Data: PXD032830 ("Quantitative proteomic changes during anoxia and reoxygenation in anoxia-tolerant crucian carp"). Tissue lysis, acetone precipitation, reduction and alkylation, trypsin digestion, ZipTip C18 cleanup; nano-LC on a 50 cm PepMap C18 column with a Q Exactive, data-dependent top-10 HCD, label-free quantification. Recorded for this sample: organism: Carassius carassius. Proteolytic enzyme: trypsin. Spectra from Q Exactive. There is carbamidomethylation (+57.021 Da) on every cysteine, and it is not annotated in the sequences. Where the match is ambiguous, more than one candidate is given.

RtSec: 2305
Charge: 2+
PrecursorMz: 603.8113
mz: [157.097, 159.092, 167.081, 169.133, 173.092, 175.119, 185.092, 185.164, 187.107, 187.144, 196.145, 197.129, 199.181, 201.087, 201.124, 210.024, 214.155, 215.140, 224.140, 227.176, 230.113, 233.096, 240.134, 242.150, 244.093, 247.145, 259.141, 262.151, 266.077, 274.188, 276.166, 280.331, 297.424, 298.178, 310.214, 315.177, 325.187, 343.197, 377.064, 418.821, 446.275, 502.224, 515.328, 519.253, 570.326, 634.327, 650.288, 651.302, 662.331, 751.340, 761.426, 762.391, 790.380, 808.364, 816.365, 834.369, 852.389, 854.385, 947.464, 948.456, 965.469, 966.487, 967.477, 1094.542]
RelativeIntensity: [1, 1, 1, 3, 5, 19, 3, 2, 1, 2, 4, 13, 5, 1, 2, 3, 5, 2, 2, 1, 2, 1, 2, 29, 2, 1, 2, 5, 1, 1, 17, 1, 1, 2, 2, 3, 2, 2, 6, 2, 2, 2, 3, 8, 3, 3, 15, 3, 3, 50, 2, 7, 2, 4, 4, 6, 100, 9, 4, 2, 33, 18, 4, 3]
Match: GAILTTMNETR (prob. 99%)
Modified residues: none | Calculated monoisotopic mass: 1205.6074 Da | Precursor mass error: +0.5 ppm | Intensity explained: 69% | Backbone bonds with an ion: 7 of 10
Annotation: 175.119 = y1 | 276.166 = y2 | 519.253 = y4 | 650.288 = y5 | 751.340 = y6 | 852.389 = y7 | 965.469 = y8 | 242.150 = b3 | 259.141 = y2-NH3 | 502.224 = y4-NH3 | 947.464 = y8-H2O | 224.140 = b3-H2O | 214.155 = a3 | 187.144 = LT-CO internal | 197.129 = LT-H2O internal | 199.181 = IL-CO internal | 215.140 = LT internal | 227.176 = IL internal | 233.096 = TM internal | 244.093 = NE internal